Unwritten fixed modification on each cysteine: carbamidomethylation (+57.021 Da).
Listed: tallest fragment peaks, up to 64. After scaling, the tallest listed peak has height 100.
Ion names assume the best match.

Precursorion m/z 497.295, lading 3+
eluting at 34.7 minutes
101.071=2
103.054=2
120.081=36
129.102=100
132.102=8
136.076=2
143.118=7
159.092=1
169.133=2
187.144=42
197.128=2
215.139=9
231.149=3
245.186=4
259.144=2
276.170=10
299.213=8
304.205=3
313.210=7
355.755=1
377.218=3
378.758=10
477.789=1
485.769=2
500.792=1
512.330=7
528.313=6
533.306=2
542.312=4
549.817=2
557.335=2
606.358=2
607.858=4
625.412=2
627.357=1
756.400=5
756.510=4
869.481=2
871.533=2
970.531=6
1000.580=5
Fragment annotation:
* 132.102 = y1
* 245.186 = y2
* 187.144 = y3^2
* 756.510 = y6
* 378.758 = y6^2
* 871.533 = y7
* 1000.580 = y8
* 500.792 = y8^2
* 557.335 = y9^2
* 607.858 = y10^2
* 276.170 = b2
* 377.218 = b3
* 259.144 = b2-NH3
* 197.128 = int(TI-H2O)
* 215.139 = int(TI)
* 512.330 = int(LRNK)
* 120.081 = imm(F)
Sequence: FKTIEDLRNKIL
Posterior probability: 50%
Runners-up: FKTIEDLRNKII (50%)
Leucine and isoleucine cannot be told apart here.
Neutral mass: 1488.863 Da

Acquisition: Taxonomy: Macrostomum lignano. Conditions of this sample: strain: DV1; material: adhesive footprints. enzyme=chymotrypsin. Measured on Q Exactive (HCD).